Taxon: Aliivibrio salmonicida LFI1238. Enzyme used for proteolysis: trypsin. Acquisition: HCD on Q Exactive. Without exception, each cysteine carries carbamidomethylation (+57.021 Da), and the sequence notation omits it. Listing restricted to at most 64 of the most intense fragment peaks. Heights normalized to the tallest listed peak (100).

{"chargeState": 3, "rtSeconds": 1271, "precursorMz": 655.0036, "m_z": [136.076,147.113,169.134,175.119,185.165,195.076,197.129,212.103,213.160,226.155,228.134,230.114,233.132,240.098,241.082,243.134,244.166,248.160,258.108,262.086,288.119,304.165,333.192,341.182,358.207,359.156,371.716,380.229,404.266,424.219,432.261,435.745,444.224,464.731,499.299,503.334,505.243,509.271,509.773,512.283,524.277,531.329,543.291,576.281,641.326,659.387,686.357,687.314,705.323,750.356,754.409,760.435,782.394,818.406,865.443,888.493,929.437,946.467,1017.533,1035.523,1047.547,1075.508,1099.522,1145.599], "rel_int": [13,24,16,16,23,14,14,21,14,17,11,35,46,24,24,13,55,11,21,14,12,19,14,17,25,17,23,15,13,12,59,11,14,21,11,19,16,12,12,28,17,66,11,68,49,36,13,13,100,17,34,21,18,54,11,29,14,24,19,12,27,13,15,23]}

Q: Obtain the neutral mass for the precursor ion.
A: Applying (m/z − 1.00728) × 3 yields 1961.989 Da.

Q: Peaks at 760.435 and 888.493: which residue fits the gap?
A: That is a gap of 128.058, so it matches glutamine (Q) (residue mass 128.059).

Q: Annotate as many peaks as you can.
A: y1 = 147.11; y2 = 244.17; y3 = 358.21; y4 = 505.24; y5 = 576.28; y6 = 705.32; y7 = 818.41; y8 = 946.47; y9 = 1075.51; b3 = 333.19; b4 = 432.26; b5 = 531.33; b6 = 659.39; b7 = 760.44; b8 = 888.49; b9 = 1017.53; b9^2+ = 509.27; b10 = 1145.60; y2-H2O = 226.16; y3-NH3 = 341.18; y5-CH4SO = 512.28; y6-CH4SO = 641.33; y6-H2O = 687.31; y7-CH4SO = 754.41; y8-NH3 = 929.44; y8-H2O^2+ = 464.73; b7-H2O^2+ = 371.72; b8-H2O^2+ = 435.75; a4 = 404.27; a5 = 503.33; int. NP = 212.10; int. VQ = 228.13; int. QT = 230.11; int. QE-H2O = 240.10; int. LE = 243.13; int. QE = 258.11; int. M(ox)N = 262.09; int. GFV = 304.17; int. TQE = 359.16; b9^2+ 13C = 509.77

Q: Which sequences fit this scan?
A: KGFVVQTQEQLEAM(ox)NPK
Confidence in the match: high

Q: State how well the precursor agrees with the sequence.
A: The calculated m/z equals 655.0033; accordingly, the error equals +0.5 ppm.

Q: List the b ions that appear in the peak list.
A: b3, b4, b5, b6, b7, b8, b9 and b10.